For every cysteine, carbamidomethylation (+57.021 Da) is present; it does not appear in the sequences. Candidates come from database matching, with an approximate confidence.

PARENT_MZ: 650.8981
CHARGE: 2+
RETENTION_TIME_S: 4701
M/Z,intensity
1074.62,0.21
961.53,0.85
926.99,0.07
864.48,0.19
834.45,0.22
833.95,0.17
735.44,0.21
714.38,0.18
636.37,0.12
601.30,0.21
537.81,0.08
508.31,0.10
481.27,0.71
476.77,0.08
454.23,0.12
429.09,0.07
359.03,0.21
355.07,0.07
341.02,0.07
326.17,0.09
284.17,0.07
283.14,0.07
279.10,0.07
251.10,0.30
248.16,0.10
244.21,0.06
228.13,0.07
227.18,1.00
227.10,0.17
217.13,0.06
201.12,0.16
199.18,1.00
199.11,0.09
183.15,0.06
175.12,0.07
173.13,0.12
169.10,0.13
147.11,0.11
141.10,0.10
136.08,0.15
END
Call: LILPEVQFITK
Estimated probability: 0.99
Mods: none
Monoisotopic mass: 1299.7802 Da
Precursor mass error: +1.1 ppm
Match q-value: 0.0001
Protein: Uncharacterized protein (EHI_035730, B1N2Z1)
Observed mass: 1299.782 Da
Residues the ladder does not order: F8-I9
Matched peaks:
m/z 147.11: y1
m/z 199.11: internal PE-CO
m/z 199.18: a2
m/z 227.10: internal PE
m/z 227.18: b2
m/z 228.13: internal VQ
m/z 248.16: y2
m/z 326.17: internal PEV
m/z 454.23: internal PEVQ
m/z 481.27: y8^2+
m/z 508.31: y4
m/z 537.81: y9^2+
m/z 601.30: internal PEVQF
m/z 636.37: y5
m/z 714.38: internal PEVQFI
m/z 735.44: y6
m/z 864.48: y7
m/z 961.53: y8
m/z 1074.62: y9

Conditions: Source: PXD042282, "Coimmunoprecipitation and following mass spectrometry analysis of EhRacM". The sample analysed here came from Entamoeba histolytica HM-1:IMSS. Experimental condition: strain: HM-1:IMSS; material: trophozoites; genotype: HA-EhRacM overexpression; treatment: DSP crosslinking; medium: BIS medium; extract: anti-HA co-immunoprecipitation eluate. Proteolysis: trypsin. Analysis was carried out on Orbitrap Fusion Lumos.